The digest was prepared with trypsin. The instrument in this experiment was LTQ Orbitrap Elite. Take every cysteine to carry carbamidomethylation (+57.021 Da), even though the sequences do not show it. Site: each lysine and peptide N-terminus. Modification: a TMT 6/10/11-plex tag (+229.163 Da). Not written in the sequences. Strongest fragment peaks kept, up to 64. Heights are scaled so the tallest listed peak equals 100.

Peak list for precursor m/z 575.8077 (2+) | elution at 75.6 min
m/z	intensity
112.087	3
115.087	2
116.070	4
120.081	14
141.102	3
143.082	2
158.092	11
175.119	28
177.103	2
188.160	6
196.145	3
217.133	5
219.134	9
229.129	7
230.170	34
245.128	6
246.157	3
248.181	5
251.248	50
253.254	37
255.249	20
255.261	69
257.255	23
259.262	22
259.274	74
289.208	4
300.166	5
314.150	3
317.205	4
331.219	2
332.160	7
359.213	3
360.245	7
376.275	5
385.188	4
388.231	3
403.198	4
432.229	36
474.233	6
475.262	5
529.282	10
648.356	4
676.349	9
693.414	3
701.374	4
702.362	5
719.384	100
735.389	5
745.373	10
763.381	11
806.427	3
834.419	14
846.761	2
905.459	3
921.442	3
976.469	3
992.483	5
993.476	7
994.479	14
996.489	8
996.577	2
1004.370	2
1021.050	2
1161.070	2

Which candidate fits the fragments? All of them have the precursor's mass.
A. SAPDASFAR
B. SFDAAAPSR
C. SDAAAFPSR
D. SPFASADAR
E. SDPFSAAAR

Answer: E
In terms of matched b and y ions, the counts are 6 for A, 3 for B, 6 for C, 7 for D and 12 for E.

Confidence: very strong
Explained peaks:
175.119	y1
246.157	y2
388.231	y4
475.262	y5
719.384	y7
317.205	b1
432.229	b2
529.282	b3
676.349	b4
763.381	b5
834.419	b6
905.459	b7
158.092	y1-NH3
229.129	y2-NH3
300.166	y3-NH3
701.374	y7-H2O
702.362	y7-NH3
745.373	b5-H2O
289.208	a1
648.356	a4
735.389	a5
806.427	a6
314.150	int PFS-H2O
332.160	int PFS
403.198	int PFSA
474.233	int PFSAA
112.087	Imm-R-NH3
120.081	Imm-F
230.170	intact tag